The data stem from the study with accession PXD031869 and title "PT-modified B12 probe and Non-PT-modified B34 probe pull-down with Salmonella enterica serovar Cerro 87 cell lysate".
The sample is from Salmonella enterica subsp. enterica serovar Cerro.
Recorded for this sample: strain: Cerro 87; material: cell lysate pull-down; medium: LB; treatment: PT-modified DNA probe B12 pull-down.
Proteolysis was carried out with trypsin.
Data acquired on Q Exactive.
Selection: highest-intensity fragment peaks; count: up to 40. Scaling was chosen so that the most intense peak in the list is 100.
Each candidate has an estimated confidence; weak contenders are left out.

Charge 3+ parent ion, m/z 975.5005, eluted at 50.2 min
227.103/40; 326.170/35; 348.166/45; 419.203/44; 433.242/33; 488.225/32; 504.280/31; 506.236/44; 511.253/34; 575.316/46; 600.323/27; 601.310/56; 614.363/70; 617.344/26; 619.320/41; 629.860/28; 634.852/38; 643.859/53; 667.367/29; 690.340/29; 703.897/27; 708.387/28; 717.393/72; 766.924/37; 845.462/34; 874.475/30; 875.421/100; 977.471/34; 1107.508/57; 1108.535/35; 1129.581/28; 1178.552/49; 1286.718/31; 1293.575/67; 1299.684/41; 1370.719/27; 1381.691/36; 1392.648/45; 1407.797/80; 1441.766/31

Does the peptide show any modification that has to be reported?
Yes, modified as follows: cyclisation to pyroglutamate on the N-terminus.

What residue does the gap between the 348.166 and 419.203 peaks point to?
The gap amounts to 71.037; the matching residue is alanine (A) at residue mass 71.037.

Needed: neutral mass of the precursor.
2923.480 Da, obtained as 3 × (m/z − 1.00728).

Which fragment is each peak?
y4 433.242
y5 +A 504.280
y6 +A 575.316
y7 +D 690.340
y9 +GQ 875.421
y11 +MT 1107.508
y12 +A 1178.552
y13 +D 1293.575
y14 +V 1392.648
b3 +[-17.0265]-QVH 348.166
b4 +A 419.203
b5 +S 506.236
b6 +I 619.320
b12 1286.718
b12++ 643.859
b13++ +F 717.393
b14++ +V 766.924
b5-H2O 488.225
b6-H2O 601.310
b12-H2O++ 634.852
b13-H2O++ 708.387
internal PVE 326.170

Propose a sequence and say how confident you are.
[-17.0265]-QVHASIKPVETLFVVDAMTGQDAANTAK
Confidence in the match: firm

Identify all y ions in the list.
y4, y5, y6, y7, y9, y11, y12, y13 and y14.

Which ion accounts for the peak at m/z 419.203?
m/z 419.203 is identified as b4, representing the first 4 residues (QVHA), charge 1+.

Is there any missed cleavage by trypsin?
There are none.